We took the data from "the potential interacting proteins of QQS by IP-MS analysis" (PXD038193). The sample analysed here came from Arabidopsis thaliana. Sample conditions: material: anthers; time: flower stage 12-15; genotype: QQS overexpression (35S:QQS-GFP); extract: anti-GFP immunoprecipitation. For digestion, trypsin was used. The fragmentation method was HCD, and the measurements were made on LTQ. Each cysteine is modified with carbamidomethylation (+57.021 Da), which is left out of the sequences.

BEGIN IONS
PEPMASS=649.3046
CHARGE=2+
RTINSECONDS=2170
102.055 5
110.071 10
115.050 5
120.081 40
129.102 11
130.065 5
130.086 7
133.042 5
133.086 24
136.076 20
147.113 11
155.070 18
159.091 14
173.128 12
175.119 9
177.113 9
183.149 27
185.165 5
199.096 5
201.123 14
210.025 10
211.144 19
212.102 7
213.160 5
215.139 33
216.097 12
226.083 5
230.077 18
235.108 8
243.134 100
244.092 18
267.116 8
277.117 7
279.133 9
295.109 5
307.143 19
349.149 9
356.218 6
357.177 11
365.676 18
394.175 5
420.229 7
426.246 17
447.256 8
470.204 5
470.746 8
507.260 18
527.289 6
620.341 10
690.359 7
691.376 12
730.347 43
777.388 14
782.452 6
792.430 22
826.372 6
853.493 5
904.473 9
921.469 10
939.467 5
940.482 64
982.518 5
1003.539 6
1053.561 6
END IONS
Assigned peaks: y1 = 147.113; y2 = 307.143; y3 = 420.229; y4 = 507.260; y5 = 620.341; y6 = 691.376; y7 = 792.430; y8 = 921.469; b2 = 115.050; b3 = 230.077; y1-H2O = 129.102; y1-NH3 = 130.086; imm E = 102.055; imm F = 120.081; imm C(cam) = 133.042
Leading candidate: GGDFETALSLCK - 90%
Molecular formula: C55H88N14O20S | Error: -5.7 ppm | Bond coverage: 10 of 11 | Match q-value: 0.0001 | Neutral mass: 1296.595 Da | Order not fixed by the main ion series: none